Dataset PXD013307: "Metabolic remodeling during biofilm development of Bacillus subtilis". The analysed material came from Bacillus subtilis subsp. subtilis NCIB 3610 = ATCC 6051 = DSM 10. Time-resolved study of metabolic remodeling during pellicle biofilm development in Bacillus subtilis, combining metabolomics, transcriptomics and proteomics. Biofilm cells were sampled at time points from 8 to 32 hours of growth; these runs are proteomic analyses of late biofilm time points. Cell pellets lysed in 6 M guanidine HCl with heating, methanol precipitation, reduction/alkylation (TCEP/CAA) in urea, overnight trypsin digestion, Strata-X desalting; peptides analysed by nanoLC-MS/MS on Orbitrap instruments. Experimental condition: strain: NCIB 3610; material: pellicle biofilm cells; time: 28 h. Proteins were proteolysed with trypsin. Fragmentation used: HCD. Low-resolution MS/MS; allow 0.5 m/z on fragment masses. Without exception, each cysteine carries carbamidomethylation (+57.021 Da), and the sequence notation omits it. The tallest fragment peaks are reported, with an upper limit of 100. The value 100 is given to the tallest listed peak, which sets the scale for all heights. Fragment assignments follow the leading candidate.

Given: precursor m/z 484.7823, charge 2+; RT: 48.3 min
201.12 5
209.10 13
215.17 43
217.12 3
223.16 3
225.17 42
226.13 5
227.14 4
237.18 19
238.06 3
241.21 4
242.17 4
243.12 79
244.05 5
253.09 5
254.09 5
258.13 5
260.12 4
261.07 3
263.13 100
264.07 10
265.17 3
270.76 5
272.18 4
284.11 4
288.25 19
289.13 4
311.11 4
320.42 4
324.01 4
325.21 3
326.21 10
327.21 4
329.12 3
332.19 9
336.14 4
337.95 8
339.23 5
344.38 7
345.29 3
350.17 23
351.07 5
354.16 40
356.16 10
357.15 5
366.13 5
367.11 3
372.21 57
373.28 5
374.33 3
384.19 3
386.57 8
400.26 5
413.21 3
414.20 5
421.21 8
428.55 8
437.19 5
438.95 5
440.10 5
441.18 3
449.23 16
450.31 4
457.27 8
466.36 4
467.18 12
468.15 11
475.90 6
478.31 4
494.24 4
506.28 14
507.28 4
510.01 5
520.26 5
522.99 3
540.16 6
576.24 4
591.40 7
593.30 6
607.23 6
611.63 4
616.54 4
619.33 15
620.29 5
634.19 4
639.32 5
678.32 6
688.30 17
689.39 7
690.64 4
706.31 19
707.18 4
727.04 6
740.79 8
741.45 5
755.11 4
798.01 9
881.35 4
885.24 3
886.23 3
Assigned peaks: 209.10 is a(2), 225.17 is b(4)^2, 237.18 is b(2), 263.13 is y(2), 332.19 is b(3)-18, 350.17 is y(3) or b(3), 354.16 is b(7)^2, 449.23 is b(4), 450.31 is b(4) isotope, 506.28 is b(5), 507.28 is b(5) isotope, 520.26 is y(5), 619.33 is y(6) or b(6), 688.30 is b(7)-18, 689.39 is b(7)-18 isotope, 706.31 is b(7), 707.18 is b(7) isotope
Candidates, best first:
1. HVLVGISPF: 95%
Modified residues: none; Molecular formula: C47H73N11O11; Calculated mass: 967.5491 Da; Error: +1.0 ppm; Bonds covered: 4 of 8; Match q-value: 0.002; Termini: one end was not made by the enzyme; Stretches of unproven order: H1-V2, L3-V4, I6-S7, P8-F9